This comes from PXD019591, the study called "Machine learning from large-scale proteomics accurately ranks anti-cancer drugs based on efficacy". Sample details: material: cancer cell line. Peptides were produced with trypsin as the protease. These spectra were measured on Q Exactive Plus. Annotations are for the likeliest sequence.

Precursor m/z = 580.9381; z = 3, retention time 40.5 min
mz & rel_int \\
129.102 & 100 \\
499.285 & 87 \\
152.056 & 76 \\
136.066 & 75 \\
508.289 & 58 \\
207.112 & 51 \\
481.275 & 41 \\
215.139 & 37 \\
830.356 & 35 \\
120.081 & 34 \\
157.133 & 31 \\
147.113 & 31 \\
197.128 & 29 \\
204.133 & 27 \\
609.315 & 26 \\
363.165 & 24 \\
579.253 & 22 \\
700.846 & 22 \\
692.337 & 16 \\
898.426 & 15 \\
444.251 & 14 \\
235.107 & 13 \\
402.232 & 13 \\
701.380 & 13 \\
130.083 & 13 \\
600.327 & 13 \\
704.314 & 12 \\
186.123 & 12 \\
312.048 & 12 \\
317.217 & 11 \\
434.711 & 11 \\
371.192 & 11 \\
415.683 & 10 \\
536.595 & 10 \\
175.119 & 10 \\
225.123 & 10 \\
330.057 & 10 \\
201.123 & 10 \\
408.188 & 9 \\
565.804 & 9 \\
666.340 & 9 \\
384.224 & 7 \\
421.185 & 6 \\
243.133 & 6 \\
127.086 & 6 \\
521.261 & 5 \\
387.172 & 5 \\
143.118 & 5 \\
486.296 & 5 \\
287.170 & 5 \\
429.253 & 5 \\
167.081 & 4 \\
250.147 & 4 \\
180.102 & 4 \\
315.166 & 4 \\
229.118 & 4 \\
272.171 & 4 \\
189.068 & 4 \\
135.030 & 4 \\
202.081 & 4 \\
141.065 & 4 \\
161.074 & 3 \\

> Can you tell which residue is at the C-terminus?
Lysine (K).

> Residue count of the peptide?
The peptide is 16 residues long.

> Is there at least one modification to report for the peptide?
Yes, as follows: phosphorylation on S3.

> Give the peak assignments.
147.113 → y1+ +K
204.133 → y2+ +G
317.217 → y3+ +L
429.253 → y8++
508.289 → y10++ +GT
565.804 → y11++ +D
609.315 → y12++ +S
666.340 → y13++ +N
243.133 → b2+ +EI
129.102 → y1-H2O+
186.123 → y2-H2O+
499.285 → y10-H2O++
700.846 → y14-H3PO4++
225.123 → b2-H2O+
215.139 → a2+

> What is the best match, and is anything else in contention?
EIS(+79.97)NSDGTRPVGMLGK (secure, 99%)

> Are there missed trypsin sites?
No site was missed.

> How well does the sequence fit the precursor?
Calc. m/z 580.9377, error +0.6 ppm.

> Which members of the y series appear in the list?
y1, y2, y3, y8, y10, y11, y12 and y13.